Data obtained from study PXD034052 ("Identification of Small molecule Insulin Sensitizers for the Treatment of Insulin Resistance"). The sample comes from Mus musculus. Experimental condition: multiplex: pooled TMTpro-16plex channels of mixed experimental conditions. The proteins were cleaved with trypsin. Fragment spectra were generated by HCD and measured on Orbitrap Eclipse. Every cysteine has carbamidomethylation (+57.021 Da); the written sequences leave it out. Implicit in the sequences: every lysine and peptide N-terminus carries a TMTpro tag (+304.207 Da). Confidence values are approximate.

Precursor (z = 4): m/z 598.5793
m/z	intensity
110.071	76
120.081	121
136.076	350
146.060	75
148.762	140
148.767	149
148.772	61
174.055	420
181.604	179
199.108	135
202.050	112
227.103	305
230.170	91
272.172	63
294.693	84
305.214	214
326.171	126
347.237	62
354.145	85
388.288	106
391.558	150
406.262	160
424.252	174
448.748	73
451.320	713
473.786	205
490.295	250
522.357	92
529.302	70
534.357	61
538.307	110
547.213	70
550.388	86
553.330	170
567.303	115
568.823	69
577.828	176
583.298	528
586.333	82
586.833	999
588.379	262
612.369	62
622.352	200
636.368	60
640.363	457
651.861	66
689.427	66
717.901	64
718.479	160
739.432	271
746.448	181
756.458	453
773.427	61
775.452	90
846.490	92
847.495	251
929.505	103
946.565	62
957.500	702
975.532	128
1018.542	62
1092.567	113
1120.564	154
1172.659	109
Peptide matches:
1. TFSVW(diox)YVPEVTGTHK (confidence 90%)
Elemental formula: C99[13C]14H169N21[15N]4O31 | Calculated mass: 2390.2767 Da | Error: +4.7 ppm | Matched intensity: 65% | Bonds covered: 14 of 14 | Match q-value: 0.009 | Source protein: Filamin-A (Flna, Q8BTM8) | Residues: 341-355 | Neutral mass: 2390.288 Da | Residues whose order the peaks leave open: none
Ions assigned: imm(H) 110.071; imm(F) 120.081; imm(Y) 136.076; int PE-CO 199.108; int PE 227.103; y(2)²⁺ 294.693; whole tag 305.214; int VPE 326.171; y(8)³⁺ 391.558; b(1) 406.262; y(5)²⁺ 424.252; y(1) 451.320; y(6)²⁺ 473.786; y(7)-H2O²⁺ 529.302; y(7)²⁺ 538.307; b(2) 553.330; y(8)-H2O²⁺ 577.828; y(8)²⁺ 586.833; y(2) 588.379; a(3) 612.369; b(3)-H2O 622.352; y(9)²⁺ 636.368; b(3) 640.363; y(3) 689.427; y(10)²⁺ 717.901; b(4) 739.432; y(4) 746.448; y(5) 847.495; a(5) 929.505; y(6) 946.565; b(5) 957.500; a(6) 1092.567; b(6) 1120.564; y(8) 1172.659